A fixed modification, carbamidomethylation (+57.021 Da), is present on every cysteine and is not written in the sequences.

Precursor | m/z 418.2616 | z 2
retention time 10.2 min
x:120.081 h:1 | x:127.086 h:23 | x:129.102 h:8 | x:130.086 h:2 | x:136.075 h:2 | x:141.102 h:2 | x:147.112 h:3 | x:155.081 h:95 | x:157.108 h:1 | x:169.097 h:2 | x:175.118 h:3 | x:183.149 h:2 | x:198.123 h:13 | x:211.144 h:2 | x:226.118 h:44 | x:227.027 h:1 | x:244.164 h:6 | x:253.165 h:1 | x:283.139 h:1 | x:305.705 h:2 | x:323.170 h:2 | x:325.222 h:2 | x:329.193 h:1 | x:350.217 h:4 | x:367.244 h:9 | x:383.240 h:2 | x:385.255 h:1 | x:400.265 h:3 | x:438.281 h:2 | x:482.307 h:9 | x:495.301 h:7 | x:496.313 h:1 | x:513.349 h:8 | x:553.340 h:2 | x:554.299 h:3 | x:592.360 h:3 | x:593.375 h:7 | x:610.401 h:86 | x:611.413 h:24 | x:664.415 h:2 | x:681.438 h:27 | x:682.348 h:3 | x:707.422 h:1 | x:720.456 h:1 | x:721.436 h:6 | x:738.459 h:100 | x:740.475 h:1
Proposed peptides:
* PGAPLRPK (prob. 99%)
Modifications: none | Molecular formula: C38H66N12O9 | Monoisotopic mass: 834.5076 Da | Share of listed intensity explained: 87% | Bond coverage: 7 of 7 | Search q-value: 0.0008 | Protein: Filamin-A (FLNA, P21333) | Position in protein: 271-278 | Neutral mass: 834.509 Da | Order taken from the database: none
Annotation: y7 at 738.459 | b2 at 155.081 | y5 at 610.401 | b3 at 226.118 | y6 at 681.438 | a2 at 127.086 | a3 at 198.123 | internal PLR at 367.244 | y1-H2O at 129.102 | y4 at 513.349 | y5-NH3 at 593.375 | y2 at 244.164 | y7-NH3 at 721.436 | y3 at 400.265 | y1 at 147.112 | b6 at 592.360 | internal AP-CO at 141.102 | internal APLR at 438.281 | y1-NH3 at 130.086 | y5++ at 305.705 | internal AP at 169.097 | internal PL-CO at 183.149 | b4 at 323.170 | y6-NH3 at 664.415 | y3-NH3 at 383.240 | internal PL at 211.144

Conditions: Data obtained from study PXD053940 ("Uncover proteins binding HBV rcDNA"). The sample was obtained from Homo sapiens. Sample conditions: strain: HepG2-NTCP-K7; material: cell extract; time: 5 min; extract: streptavidin bead pull-down, urea elution. The peptides result from digestion with trypsin. MS instrument: Orbitrap Exploris 480 | fragmentation: HCD.